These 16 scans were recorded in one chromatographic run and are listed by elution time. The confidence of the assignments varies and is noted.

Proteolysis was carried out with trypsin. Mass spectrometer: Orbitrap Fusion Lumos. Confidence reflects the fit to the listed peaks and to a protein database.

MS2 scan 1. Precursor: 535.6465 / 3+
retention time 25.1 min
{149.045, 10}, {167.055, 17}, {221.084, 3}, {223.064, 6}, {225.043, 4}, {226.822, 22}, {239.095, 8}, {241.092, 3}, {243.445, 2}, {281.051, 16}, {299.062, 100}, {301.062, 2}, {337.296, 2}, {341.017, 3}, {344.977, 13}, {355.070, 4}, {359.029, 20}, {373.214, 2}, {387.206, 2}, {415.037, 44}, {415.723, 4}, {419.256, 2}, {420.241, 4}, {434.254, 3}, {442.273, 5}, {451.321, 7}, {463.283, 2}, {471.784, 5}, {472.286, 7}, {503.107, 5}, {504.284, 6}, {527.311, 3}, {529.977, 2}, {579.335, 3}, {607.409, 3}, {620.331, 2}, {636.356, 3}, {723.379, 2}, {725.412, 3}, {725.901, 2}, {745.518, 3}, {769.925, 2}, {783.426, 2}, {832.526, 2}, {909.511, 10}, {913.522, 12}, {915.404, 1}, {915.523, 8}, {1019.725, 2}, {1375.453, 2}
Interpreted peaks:
451.321 → y1
442.273 → b1
415.723 → b5 2+
636.356 → b3
579.335 → b2
607.409 → y3
529.977 → precursor-NH3 3+
832.526 → y6
387.206 → b4 2+
Possible identities:
1. (tmtpro)-HHGHGPAGVK(tmtpro) (prob. 90%)
Chemical formula: C59[13C]14H115N19[15N]4O17
Calculated mass: 1603.9192 Da
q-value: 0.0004
Neutral mass: 1603.918 Da

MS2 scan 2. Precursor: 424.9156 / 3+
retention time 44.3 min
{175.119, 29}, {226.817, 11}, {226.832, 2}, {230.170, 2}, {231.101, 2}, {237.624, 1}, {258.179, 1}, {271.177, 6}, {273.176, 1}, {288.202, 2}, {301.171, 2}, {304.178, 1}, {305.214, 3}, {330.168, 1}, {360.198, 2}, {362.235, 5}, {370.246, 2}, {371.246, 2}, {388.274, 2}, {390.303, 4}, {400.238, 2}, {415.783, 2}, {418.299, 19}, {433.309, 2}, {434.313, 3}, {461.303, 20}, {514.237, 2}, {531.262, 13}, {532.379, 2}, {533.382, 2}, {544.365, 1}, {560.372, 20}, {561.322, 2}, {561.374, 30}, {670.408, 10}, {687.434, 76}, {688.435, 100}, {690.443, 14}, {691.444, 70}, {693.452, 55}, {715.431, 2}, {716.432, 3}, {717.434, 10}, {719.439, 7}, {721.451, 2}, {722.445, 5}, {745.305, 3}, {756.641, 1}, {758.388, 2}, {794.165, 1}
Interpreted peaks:
175.119 → y1
418.299 → b1
531.262 → y5
390.303 → a1
305.214 → whole tag
758.388 → y8
514.237 → y5-NH3
360.198 → y3
237.624 → y4 2+
Possible identities:
1. (tmtpro)-IPAGVGNGQR (prob. 90%)
Chemical formula: C48[13C]7H94N16[15N]2O16
Calculated mass: 1271.7271 Da
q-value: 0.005
Neutral mass: 1271.725 Da

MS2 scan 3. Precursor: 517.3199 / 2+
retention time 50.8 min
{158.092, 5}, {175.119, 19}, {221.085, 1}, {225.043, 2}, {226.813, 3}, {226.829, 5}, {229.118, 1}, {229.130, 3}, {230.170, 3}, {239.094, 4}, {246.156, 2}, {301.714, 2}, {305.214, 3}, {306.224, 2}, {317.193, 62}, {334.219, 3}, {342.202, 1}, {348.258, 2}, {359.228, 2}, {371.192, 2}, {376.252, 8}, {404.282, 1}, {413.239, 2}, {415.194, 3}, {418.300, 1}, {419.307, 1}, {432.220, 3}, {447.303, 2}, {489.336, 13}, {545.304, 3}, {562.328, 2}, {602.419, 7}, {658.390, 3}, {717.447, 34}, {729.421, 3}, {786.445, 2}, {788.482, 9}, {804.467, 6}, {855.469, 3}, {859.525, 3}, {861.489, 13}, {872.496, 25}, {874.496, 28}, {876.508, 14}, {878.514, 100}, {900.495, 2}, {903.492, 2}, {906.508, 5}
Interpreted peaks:
317.193 → y3
717.447 → b4
175.119 → y1
489.336 → b2
788.482 → b5
376.252 → b1
602.419 → b3
158.092 → y1-NH3
658.390 → y6
859.525 → b6
229.130 → y2-NH3
415.194 → y4-NH3
305.214 → whole tag
432.220 → y4
545.304 → y5
246.156 → y2
348.258 → a1
371.192 → internal IDAA
413.239 → internal LIDA
342.202 → internal LID
229.118 → internal ID
Possible identities:
1. (tmtpro)-ALIDAAR (prob. 95%)
Chemical formula: C39[13C]7H81N11[15N]2O13
Calculated mass: 1032.6252 Da
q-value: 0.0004
Neutral mass: 1032.625 Da

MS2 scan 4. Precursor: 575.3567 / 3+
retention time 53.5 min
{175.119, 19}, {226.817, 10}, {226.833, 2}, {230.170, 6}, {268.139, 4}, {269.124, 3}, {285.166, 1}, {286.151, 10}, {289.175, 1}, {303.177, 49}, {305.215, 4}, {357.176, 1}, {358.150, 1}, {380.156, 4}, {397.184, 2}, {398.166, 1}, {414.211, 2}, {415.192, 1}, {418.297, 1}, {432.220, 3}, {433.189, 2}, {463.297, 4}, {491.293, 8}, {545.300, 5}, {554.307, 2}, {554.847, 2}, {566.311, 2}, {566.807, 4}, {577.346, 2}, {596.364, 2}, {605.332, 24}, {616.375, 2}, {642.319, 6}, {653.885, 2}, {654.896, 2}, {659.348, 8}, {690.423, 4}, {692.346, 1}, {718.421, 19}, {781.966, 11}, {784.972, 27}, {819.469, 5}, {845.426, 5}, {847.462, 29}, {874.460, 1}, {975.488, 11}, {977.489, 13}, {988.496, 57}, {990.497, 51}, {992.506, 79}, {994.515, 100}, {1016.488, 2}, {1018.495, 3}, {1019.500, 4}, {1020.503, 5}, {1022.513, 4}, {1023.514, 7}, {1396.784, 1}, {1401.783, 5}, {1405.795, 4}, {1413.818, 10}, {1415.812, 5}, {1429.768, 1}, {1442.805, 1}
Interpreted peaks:
175.119 → y1
305.215 → whole tag
554.847 → b4 2+
653.885 → y8 2+
616.375 → y5
654.896 → b6 2+
596.364 → b5-H2O 2+
418.297 → b1
874.460 → y7
Possible identities:
1. (tmtpro)-IK(tmtpro)EETVQLR (prob. 60%)
2. (tmtpro)-IK(tmtpro)EETVLQR (prob. 30%)
Neutral mass: 1723.048 Da

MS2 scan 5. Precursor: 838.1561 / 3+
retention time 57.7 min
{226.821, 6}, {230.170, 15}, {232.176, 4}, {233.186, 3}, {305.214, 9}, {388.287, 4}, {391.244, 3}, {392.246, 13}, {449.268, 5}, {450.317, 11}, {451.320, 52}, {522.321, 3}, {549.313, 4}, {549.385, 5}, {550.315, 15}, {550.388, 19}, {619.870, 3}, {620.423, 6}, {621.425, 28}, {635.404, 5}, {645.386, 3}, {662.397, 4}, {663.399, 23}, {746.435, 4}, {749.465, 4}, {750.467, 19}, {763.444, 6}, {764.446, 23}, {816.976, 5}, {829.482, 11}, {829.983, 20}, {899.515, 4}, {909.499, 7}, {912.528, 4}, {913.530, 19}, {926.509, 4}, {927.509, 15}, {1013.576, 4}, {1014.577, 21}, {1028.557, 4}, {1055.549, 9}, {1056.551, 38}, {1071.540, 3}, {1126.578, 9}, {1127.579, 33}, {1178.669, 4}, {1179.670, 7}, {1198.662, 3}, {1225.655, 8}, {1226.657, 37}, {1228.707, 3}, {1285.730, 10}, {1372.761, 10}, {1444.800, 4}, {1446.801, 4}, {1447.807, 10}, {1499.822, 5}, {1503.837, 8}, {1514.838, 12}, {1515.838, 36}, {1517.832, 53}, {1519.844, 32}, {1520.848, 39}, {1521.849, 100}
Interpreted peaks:
451.320 → y1
750.467 → y4
1447.807 → b8-NH3
305.214 → whole tag
549.313 → y2-NH3
1446.801 → b8-H2O
619.870 → b6 2+
Possible identities:
1. (tmtpro)-QAQSSK(tmtpro)PEIGQLADK(tmtpro) (prob. 60%)
2. something unlisted (prob. 40%)
Neutral mass: 2511.446 Da

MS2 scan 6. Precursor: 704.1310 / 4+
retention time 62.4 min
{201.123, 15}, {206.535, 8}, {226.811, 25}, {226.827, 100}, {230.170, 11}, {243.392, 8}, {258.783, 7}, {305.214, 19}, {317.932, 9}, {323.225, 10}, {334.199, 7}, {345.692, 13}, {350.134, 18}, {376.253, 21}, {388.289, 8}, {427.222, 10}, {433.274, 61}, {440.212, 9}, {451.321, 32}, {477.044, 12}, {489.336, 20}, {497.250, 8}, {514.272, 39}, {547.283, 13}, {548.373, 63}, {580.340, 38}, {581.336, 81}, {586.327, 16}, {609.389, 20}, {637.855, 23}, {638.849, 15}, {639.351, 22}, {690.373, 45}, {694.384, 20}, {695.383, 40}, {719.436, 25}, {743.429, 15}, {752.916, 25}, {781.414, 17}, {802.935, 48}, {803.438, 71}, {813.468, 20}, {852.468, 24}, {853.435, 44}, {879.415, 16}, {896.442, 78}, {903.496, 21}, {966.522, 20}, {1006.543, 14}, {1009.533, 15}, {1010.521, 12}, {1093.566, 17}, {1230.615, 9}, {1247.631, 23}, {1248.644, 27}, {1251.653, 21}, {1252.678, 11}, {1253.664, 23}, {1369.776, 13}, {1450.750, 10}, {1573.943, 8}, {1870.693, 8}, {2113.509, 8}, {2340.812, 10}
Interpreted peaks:
581.336 → y9 2+
896.442 → b5
803.438 → y13 2+ iso1
433.274 → b1
802.935 → y13 2+
514.272 → y5
580.340 → b2
852.468 → y14 2+
639.351 → y10 2+ iso1
694.384 → b3
305.214 → whole tag
781.414 → b4
879.415 → b5-NH3
638.849 → y10 2+
1009.533 → b6
497.250 → y5-NH3
Possible identities:
1. (tmtpro)-QFNSDITVTNLDGTGK(tmtpro)PANGR (prob. 99%)
Chemical formula: C108[13C]14H199N31[15N]4O40
Calculated mass: 2812.4965 Da
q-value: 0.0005
Neutral mass: 2812.495 Da

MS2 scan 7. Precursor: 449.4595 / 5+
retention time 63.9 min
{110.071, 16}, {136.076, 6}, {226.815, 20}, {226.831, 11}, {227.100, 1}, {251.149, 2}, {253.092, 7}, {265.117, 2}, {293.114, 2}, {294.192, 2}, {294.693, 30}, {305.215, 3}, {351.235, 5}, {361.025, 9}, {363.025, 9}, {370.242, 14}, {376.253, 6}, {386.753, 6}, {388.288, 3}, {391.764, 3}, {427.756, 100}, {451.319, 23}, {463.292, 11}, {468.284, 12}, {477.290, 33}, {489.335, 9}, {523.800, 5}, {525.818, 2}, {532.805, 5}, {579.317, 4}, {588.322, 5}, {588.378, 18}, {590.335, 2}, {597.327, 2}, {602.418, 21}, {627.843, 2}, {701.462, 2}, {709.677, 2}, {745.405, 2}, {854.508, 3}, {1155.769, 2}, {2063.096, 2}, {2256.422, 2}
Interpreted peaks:
427.756 → b5 2+
477.290 → b6 2+
294.693 → y2 2+
451.319 → y1
602.418 → b3
588.378 → y2
110.071 → H immonium
370.242 → b4 2+
468.284 → y5 2+
489.335 → b2
253.092 → internal HD
376.253 → b1
136.076 → Y immonium
386.753 → y4 2+
351.235 → y3 2+
523.800 → y6-H2O 2+
588.322 → y7-H2O 2+
532.805 → y6 2+
305.215 → whole tag
854.508 → b5
251.149 → internal IH
597.327 → y7 2+
265.117 → internal EY-CO
701.462 → y3
590.335 → b8 2+
525.818 → b7 2+
293.114 → internal EY
227.100 → internal PE
Possible identities:
1. (tmtpro)-ALIHDVPEEYAIHK(tmtpro) (prob. 99%)
Chemical formula: C91[13C]14H165N21[15N]4O28
Calculated mass: 2242.2607 Da
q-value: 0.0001
Neutral mass: 2242.261 Da

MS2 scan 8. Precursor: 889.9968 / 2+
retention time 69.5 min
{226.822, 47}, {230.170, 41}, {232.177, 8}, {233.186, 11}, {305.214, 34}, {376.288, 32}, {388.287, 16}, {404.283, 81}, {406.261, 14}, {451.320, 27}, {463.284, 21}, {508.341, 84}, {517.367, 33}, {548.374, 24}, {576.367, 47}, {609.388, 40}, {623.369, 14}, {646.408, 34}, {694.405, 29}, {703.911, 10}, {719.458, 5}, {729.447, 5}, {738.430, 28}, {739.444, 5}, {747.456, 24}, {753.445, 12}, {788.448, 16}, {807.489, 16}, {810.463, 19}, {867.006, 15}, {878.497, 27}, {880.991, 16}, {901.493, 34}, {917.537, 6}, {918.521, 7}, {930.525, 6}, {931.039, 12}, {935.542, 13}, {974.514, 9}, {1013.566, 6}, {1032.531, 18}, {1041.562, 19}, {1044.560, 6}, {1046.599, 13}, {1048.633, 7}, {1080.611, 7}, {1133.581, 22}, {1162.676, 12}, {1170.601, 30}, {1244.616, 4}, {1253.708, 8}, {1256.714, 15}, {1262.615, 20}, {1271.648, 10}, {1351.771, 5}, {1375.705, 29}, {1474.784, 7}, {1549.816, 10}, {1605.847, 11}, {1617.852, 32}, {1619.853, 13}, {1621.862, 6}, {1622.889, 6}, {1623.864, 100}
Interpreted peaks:
508.341 → y2
404.283 → b1
609.388 → y3
901.493 → y5
305.214 → whole tag
646.408 → b3
517.367 → b2
376.288 → a1
1170.601 → b7
1375.705 → y9
738.430 → y4
451.320 → y1
878.497 → b5
747.456 → b4
1133.581 → y7
1262.615 → y8
1041.562 → b6
1032.531 → y6
880.991 → precursor-H2O 2+
1271.648 → b8
1013.566 → a6
729.447 → b4-H2O
719.458 → a4
1244.616 → y8-H2O
Possible identities:
1. (tmtpro)-VIETMYETGK(tmtpro) (prob. 99%)
Chemical formula: C67[13C]14H133N13[15N]4O24S
Calculated mass: 1777.9781 Da
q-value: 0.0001
Neutral mass: 1777.979 Da
Probable co-eluting peptide: (tmtpro)-TGIPDADK(tmtpro)VNIQIADGK(tmtpro) (3+, m/z 889.85): b2 463.284, b3 576.367, y3 623.369, y4 694.405, b5 788.448, y5 807.489, y6 935.542, b7 974.514, y7 1048.633, y8 1162.676

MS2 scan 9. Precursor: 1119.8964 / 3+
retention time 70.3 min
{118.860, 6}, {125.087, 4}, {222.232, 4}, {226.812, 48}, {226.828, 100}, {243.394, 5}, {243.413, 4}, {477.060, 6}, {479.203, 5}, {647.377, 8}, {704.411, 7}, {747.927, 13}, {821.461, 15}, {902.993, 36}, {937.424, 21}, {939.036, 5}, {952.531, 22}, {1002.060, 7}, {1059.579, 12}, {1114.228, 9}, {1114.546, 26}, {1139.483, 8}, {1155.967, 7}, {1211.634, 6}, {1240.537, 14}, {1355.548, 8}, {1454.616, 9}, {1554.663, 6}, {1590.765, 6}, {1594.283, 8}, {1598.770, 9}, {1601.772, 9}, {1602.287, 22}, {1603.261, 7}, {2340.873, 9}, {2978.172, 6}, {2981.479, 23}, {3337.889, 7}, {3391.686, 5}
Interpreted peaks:
902.993 → b11 2+
952.531 → b12 2+
937.424 → y8
821.461 → b10 2+
1240.537 → y11
747.927 → b9 2+
1059.579 → b14 2+
1454.616 → y13
647.377 → b3
1355.548 → y12
1139.483 → y10
1002.060 → b13 2+
704.411 → b8 2+
Possible identities:
1. (tmtpro)-RADK(tmtpro)EGAASFYVVDTSDFGNSGNWR (prob. 90%)
Chemical formula: C135[13C]14H223N37[15N]4O47
Calculated mass: 3356.6671 Da
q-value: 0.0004
Neutral mass: 3356.667 Da

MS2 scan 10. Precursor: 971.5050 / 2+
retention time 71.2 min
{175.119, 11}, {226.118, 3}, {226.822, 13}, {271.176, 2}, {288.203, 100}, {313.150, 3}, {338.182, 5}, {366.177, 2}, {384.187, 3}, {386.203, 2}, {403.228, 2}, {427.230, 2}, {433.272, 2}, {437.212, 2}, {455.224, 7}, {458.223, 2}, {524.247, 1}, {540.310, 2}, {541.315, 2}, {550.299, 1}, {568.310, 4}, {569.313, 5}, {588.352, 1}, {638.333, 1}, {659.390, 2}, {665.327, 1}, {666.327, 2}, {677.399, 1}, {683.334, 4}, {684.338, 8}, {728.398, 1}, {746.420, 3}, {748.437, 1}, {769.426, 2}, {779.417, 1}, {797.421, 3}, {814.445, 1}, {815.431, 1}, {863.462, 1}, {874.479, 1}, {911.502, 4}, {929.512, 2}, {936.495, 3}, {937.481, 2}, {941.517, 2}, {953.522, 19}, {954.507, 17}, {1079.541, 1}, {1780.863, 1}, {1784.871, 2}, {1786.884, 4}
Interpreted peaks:
175.119 → y1
338.182 → y2
659.390 → b3-H2O
433.272 → b1
863.462 → b5
1079.541 → y9
677.399 → b3
748.437 → b4
Possible identities:
1. (tmtpro)-QMLADISGQQLDYR (prob. 90%)
Chemical formula: C77[13C]7H137N21[15N]2O27S
Calculated mass: 1940.9951 Da
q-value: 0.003
Neutral mass: 1940.995 Da

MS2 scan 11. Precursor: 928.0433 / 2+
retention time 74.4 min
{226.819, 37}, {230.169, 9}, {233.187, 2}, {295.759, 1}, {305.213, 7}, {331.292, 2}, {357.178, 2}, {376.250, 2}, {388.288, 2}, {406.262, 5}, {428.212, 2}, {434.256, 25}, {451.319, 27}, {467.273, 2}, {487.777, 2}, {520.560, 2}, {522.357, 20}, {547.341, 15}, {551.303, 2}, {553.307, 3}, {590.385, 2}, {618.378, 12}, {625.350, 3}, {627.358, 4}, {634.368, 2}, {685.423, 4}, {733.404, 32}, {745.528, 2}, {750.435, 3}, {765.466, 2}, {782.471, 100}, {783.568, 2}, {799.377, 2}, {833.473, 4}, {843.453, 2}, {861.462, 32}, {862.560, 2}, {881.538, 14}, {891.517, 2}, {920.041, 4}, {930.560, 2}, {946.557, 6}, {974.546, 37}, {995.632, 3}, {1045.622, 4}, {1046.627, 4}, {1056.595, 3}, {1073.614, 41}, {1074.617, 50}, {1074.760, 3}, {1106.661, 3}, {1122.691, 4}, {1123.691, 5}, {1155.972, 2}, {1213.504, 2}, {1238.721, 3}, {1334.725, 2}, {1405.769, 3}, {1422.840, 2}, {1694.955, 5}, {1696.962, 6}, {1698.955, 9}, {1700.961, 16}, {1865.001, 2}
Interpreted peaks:
782.471 → y4
1074.617 → b7 iso1
1073.614 → b7
974.546 → b6
733.404 → b4
861.462 → b5
451.319 → y1
434.256 → b1
522.357 → y2
547.341 → b2
881.538 → y5
618.378 → b3
305.213 → whole tag
946.557 → a6
406.262 → a1
1123.691 → y7 iso1
1046.627 → a7 iso1
833.473 → a5
1045.622 → a7
685.423 → y3
1122.691 → y7
1056.595 → b7-NH3
428.212 → internal LADQ
843.453 → b5-H2O
590.385 → a3
357.178 → internal DQL
Possible identities:
1. (tmtpro)-ELADQLVPYAK(tmtpro) (prob. 99%)
Chemical formula: C73[13C]14H141N15[15N]4O24
Calculated mass: 1854.0748 Da
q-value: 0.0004
Neutral mass: 1854.072 Da

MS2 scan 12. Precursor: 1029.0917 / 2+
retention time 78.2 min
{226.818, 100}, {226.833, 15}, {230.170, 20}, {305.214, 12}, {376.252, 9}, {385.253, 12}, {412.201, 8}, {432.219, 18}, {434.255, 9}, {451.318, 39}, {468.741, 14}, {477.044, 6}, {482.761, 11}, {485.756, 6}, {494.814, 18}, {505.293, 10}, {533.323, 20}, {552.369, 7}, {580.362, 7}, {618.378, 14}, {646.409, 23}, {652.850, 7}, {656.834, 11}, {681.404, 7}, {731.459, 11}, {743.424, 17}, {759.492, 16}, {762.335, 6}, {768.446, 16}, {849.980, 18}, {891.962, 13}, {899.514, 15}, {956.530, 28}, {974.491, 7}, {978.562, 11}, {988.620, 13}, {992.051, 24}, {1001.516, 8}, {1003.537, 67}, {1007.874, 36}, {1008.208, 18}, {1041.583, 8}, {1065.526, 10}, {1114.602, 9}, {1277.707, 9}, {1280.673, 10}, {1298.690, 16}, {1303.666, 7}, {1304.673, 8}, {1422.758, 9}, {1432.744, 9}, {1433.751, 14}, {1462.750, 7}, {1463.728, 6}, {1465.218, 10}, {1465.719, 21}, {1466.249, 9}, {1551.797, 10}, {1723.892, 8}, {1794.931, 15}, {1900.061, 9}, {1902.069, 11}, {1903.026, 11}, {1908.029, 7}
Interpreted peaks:
451.318 → y1
646.409 → b3
533.323 → b2
759.492 → b4
1298.690 → y9
305.214 → whole tag
1280.673 → y9-H2O
434.255 → b1
1277.707 → b9
681.404 → y3
552.369 → y2
Possible identities:
1. (tmtpro)-EVLIFGGQEVETK(tmtpro) (prob. 99%)
Chemical formula: C81[13C]14H155N17[15N]4O28
Calculated mass: 2056.1702 Da
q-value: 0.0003
Neutral mass: 2056.169 Da
Probable co-eluting peptide: (tmtpro)-AELLAGEK(tmtpro)DYVNAVPYYEK(tmtpro) (3+, m/z 1028.91): b2 505.293, y2 580.362, b3 618.378, b4 731.459, y3 743.424, y5 1003.537

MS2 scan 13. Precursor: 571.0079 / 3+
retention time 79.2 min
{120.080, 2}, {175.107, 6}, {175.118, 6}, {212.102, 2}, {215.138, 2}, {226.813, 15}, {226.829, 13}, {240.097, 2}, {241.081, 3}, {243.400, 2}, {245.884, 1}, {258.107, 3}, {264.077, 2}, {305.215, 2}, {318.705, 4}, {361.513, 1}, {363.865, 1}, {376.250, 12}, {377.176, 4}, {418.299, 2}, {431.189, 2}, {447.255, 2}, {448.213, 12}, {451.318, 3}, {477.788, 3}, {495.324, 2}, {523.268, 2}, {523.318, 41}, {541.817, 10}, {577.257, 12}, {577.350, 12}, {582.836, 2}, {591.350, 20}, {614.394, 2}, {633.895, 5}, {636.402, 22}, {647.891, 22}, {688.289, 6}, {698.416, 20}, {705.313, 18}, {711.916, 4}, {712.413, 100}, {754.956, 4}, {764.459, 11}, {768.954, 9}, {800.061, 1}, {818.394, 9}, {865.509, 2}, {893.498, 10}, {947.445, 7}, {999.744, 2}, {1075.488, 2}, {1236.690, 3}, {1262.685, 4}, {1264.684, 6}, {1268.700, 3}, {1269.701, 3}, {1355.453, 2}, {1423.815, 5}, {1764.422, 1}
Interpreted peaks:
712.413 → b10 2+
647.891 → b9 2+
591.350 → b8 2+
541.817 → b7 2+
768.954 → b11 2+
175.107 → y2
1423.815 → b10
477.788 → b6 2+
1236.690 → y11
418.299 → b1
614.394 → b3-NH3
305.215 → whole tag
582.836 → b8-NH3 2+
Possible identities:
1. (tmtpro)-IGRPPEQVLEIVG (prob. 99%)
Chemical formula: C71[13C]7H132N18[15N]2O22
Calculated mass: 1710.0001 Da
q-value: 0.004
Neutral mass: 1710.002 Da
Probable co-eluting peptide: (tmtpro)-AFLQELQEASDR (3+, m/z 570.97): y1 175.118, y3 377.176, y4 448.213, b2 523.318, y5 577.257, b3 636.402, y6 705.313, b4 764.459, y7 818.394, b5 893.498, y8 947.445

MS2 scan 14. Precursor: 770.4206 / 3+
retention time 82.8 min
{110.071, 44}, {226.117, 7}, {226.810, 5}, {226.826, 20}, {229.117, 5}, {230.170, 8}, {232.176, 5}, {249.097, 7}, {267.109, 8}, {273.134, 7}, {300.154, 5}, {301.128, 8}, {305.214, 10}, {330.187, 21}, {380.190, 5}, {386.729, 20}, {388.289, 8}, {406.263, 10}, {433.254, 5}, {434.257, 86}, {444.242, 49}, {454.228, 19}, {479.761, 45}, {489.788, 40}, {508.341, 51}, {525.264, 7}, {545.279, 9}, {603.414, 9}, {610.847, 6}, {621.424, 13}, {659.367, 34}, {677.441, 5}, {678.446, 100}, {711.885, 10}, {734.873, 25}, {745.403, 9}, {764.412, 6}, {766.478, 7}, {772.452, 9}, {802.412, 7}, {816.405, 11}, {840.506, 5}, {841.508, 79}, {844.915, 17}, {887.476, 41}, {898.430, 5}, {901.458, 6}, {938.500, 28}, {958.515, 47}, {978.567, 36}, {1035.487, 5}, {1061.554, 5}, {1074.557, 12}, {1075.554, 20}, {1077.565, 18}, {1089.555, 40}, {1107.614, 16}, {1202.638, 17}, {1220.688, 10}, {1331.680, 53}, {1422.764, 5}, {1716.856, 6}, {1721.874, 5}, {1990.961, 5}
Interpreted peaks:
678.446 → y4
434.257 → b1
841.508 → y5
1331.680 → b9
508.341 → y2
958.515 → b6
110.071 → H immonium
887.476 → b5
1089.555 → b7
489.788 → y6 2+
978.567 → y6
659.367 → b3
938.500 → y14 2+
734.873 → b10 2+
454.228 → internal PQLD
1202.638 → b8
844.915 → b12 2+
1107.614 → y7
621.424 → y3
816.405 → b11 2+
1220.688 → y8
711.885 → y10 2+
305.214 → whole tag
406.263 → a1
603.414 → y3-H2O
772.452 → b4
301.128 → internal HY
267.109 → internal EH
226.117 → internal PQ
766.478 → internal YGIK(tmtpro)
273.134 → internal HY-CO
525.264 → internal PQLDA
249.097 → internal EH-H2O
764.412 → precursor-H2O 3+
901.458 → b13 2+
610.847 → y8 2+
1061.554 → a7
300.154 → internal LDA
229.117 → internal LD
1422.764 → y10
380.190 → internal LEH
Possible identities:
1. (tmtpro)-EPQLDAMLEHYGIK(tmtpro)G (prob. 99%)
Chemical formula: C91[13C]14H167N21[15N]4O30S
Calculated mass: 2308.2382 Da
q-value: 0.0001
Neutral mass: 2308.240 Da

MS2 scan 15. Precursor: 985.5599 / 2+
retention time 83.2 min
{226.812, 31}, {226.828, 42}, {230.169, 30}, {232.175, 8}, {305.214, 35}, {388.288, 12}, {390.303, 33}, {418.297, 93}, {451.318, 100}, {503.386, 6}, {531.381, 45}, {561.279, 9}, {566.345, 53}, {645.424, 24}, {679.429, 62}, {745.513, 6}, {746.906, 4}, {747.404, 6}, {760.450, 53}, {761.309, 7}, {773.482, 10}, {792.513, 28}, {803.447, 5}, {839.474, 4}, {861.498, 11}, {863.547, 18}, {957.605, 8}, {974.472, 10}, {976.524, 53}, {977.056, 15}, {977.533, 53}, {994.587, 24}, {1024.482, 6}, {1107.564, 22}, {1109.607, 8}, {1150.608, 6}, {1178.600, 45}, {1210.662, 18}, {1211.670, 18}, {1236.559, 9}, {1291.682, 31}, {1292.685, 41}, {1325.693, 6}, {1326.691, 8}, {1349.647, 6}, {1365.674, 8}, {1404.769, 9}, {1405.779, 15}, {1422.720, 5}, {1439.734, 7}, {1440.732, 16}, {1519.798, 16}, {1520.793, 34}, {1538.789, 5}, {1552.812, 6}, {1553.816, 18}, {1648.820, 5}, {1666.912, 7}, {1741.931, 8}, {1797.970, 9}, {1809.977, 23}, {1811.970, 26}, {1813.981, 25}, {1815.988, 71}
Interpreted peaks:
451.318 → y1
418.297 → b1
679.429 → y3
566.345 → y2
977.533 → b6 iso1
760.450 → b4
976.524 → b6
531.381 → b2
1178.600 → b8
1292.685 → b9 iso1
305.214 → whole tag
390.303 → a1
1291.682 → b9
792.513 → y4
994.587 → y6
645.424 → b3
1107.564 → b7
863.547 → y5
1211.670 → y8 iso1
1210.662 → y8
1519.798 → b11
861.498 → b5
1404.769 → b10
1109.607 → y7
1326.691 → y9 iso1
1439.734 → y10
1325.693 → y9
1552.812 → y11
503.386 → a2
1150.608 → a8
Possible identities:
1. (tmtpro)-LLNDTDMAIIDK(tmtpro) (prob. 99%)
Chemical formula: C74[13C]14H150N16[15N]4O27S
Calculated mass: 1969.1051 Da
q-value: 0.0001
Neutral mass: 1969.105 Da

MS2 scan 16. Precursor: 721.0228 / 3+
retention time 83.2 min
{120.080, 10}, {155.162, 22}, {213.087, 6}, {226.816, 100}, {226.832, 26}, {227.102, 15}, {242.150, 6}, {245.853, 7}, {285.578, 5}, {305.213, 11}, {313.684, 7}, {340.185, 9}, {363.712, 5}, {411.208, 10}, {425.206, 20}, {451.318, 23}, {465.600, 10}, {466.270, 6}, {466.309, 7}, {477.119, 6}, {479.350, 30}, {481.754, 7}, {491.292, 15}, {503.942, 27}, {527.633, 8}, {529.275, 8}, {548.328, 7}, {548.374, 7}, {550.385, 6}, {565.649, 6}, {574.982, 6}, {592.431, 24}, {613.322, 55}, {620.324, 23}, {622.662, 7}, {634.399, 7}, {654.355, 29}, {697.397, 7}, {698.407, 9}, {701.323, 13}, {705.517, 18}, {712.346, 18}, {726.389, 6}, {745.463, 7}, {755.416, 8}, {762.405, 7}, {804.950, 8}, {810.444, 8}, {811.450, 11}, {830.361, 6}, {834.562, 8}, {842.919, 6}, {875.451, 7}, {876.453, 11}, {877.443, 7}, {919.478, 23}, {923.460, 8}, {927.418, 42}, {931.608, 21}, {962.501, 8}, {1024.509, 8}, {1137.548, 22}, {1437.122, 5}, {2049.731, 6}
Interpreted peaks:
927.418 → y7
654.355 → b2
1137.548 → y9
491.292 → b1
701.323 → y5
305.213 → whole tag
120.080 → F immonium
923.460 → b5
1024.509 → b6
830.361 → y6
Possible identities:
1. (tmtpro)-WYPDGTPLPEFYSER (prob. 99%)
Chemical formula: C96[13C]7H142N20[15N]2O29
Calculated mass: 2160.0489 Da
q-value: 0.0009
Neutral mass: 2160.047 Da